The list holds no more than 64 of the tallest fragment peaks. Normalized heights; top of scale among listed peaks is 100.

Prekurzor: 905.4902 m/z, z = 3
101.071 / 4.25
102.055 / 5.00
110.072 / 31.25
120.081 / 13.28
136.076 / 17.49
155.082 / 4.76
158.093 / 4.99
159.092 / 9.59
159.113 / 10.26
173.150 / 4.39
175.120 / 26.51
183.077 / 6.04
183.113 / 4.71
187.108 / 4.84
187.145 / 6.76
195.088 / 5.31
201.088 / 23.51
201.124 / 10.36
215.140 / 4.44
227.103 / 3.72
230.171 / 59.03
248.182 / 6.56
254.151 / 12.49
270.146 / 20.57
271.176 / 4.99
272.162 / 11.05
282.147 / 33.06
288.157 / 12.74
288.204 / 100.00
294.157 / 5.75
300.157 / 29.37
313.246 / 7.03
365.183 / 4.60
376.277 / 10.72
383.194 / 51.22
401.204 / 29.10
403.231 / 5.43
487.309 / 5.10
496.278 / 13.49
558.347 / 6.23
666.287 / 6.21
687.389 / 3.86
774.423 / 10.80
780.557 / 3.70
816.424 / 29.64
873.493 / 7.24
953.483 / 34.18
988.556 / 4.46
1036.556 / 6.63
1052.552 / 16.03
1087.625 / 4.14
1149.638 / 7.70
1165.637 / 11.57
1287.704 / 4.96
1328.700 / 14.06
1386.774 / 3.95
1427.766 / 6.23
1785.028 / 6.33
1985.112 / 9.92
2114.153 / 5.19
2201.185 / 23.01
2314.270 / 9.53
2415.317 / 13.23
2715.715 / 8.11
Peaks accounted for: 175.120 is y1 +R, 288.204 is y2 +L, 403.231 is y3 +D, 816.424 is y7, 953.483 is y8 +H, 1052.552 is y9 +V, 1165.637 is y10 +I, 1328.700 is y11 +Y, 1427.766 is y12 +V, 1785.028 is y13 +K[TMT6plex], 1985.112 is y15 +AE, 2114.153 is y16 +E, 2201.185 is y17 +S, 2314.270 is y18 +L, 2415.317 is y19 +T, 201.088 is b2 +[Acetyl]-AS, 300.157 is b3 +V, 401.204 is b4 +T, 1287.704 is b10, 1386.774 is b11 +V, 158.093 is y1-NH3, 271.176 is y2-NH3, 183.077 is b2-H2O, 282.147 is b3-H2O, 383.194 is b4-H2O, 496.278 is b5-H2O, 272.162 is a3, 159.113 is internal SV-CO, 183.113 is internal VT-H2O, 187.108 is internal SV, 187.145 is internal TL-CO, 195.088 is internal HG, 201.124 is internal VT, 215.140 is internal TL, 270.146 is internal SVT-H2O, 288.157 is internal SVT, 294.157 is internal VHG, 487.309 is internal EK[TMT6plex], 558.347 is internal AEK[TMT6plex], 687.389 is internal EAEK[TMT6plex], 101.071 is imm. Q, 102.055 is imm. E, 110.072 is imm. H, 136.076 is imm. Y, 230.171 is whole tag
Top candidate: [Acetyl]-ASVTLSEAEK[TMT6plex]VYIVHGVQEDLR
ID confidence: 99%
Modified residues: acetylation on the N-terminus and a TMT 6/10/11-plex tag on K10
Molecular formula: C117[13C]4H197N30[15N]O39
Monoisotopic mass: 2713.4490 Da
Error: -0.1 ppm
Explained intensity: 85%
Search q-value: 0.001
Protein: Exosome complex component RRP42 (EXOSC7, Q15024)
Residues: 2-23
Organism: Homo sapiens
Order not fixed by the main ion series: A1-S2, A8-E9, G16-E19

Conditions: Taxonomy: Homo sapiens. Experimental condition: strain: iPSC line with NKX2-1 GFP and SFTPC tdTomato reporters; material: iPSC-derived alveolar epithelial type 2 cells; genotype: doxycycline-inducible KRAS G12D in AAVS1; extract: whole proteome; tmt mix: doxycycline vs vehicle. Protein digestion was performed with trypsin. Acquired on Q Exactive HF-X. The software merged each recognised isotope cluster into one peak at charge 1.